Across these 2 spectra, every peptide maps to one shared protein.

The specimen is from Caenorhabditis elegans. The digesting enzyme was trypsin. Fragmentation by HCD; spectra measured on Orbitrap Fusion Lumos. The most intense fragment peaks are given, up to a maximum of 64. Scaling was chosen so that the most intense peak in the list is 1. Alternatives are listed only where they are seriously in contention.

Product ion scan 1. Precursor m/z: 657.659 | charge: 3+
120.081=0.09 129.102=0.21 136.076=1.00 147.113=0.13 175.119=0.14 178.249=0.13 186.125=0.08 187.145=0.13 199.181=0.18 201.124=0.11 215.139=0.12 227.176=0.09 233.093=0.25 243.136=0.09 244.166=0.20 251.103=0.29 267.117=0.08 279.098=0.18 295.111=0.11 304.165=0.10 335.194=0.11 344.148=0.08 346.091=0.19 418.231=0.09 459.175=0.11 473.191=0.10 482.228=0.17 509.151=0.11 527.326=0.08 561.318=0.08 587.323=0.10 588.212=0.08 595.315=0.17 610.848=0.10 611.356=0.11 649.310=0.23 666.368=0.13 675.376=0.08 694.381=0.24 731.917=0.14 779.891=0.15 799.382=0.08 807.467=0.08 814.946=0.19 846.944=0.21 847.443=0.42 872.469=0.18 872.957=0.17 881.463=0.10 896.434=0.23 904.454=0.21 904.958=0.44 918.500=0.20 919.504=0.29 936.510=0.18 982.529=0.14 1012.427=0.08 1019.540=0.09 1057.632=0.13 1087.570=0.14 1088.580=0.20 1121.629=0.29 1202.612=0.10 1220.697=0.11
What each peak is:
- y1, 147.113
- y3, 335.194
- y4, 482.228
- y5, 595.315
- y6, 694.381
- y7, 807.467
- y8, 936.510
- y10, 1121.629
- y10^2+, 561.318
- y11, 1220.697
- y11^2+, 610.848
- y12^2+, 675.376
- y13^2+, 731.917
- y15^2+, 846.944
- y16^2+, 904.454
- b2, 279.098
- b4, 509.151
- y1-H2O, 129.102
- y4-CH4SO, 418.231
- y8-H2O, 918.500
- y10-CH4SO, 1057.632
- y12-H2O^2+, 666.368
- y15-CH4SO^2+, 814.946
- a2, 251.103
- internal DDI, 344.148
- internal DDD, 346.091
- internal DDDI, 459.175
- internal DDIE, 473.191
- immonium Y, 136.076
- y15^2+ 13C, 847.443
- y16^2+ 13C, 904.958
Best candidate: YDDDIEVGKEIVIM(+15.99)STK
Reliability: near certain, 99%

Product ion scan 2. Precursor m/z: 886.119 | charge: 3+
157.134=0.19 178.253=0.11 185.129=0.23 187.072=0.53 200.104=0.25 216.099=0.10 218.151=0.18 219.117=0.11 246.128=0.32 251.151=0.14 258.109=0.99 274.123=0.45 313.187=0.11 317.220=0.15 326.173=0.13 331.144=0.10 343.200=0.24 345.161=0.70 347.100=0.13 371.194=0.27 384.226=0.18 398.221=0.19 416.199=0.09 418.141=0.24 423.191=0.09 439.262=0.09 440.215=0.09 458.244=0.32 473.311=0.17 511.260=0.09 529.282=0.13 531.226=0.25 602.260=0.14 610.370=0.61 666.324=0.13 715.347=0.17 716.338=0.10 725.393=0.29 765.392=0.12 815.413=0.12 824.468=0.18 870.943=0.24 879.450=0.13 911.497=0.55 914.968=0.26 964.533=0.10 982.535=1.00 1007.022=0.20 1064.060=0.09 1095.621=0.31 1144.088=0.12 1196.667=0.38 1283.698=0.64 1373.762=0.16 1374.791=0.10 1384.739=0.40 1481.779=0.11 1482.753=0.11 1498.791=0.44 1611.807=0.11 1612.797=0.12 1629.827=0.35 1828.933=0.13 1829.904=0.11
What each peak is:
- y2, 218.151
- y3, 317.220
- y5, 473.311
- y6, 610.370
- y7, 725.393
- y8, 824.468
- y9, 911.497
- y10, 982.535
- y11, 1095.621
- y12, 1196.667
- y13, 1283.698
- y14, 1384.739
- y15, 1498.791
- y16, 1629.827
- y16^2+, 815.413
- y17^2+, 879.450
- y18, 1828.933
- y18^2+, 914.968
- y20^2+, 1007.022
- b2, 187.072
- b3, 258.109
- b4, 371.194
- b5, 531.226
- b7, 715.347
- y10-H2O, 964.533
- y16-H2O, 1611.807
- y16-NH3, 1612.797
- y17-NH3^2+, 870.943
- a4, 343.200
- internal AI-CO, 157.134
- internal AI, 185.129
- internal AQ, 200.104
- internal NT, 216.099
- internal IC(+57.02)-CO, 246.128
- internal IC(+57.02), 274.123
- internal IAQ, 313.187
- internal AQM, 331.144
- internal AIC(+57.02), 345.161
- internal AIAQ, 384.226
- internal AIC(+57.02)I, 458.244
Best candidate: GEAIC(+57.02)IAIAQMNTSTIASVDHGVVAK
Reliability: near certain, 99%

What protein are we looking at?
Putative H/ACA ribonucleoprotein complex subunit 4 (dkc-1, O17919).

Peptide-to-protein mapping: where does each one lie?
YDDDIEVGKEIVIMSTK (311-327), GEAICIAIAQMNTSTIASVDHGVVAK (328-353).

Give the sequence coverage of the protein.
43 of 445 amino acid residues (10%).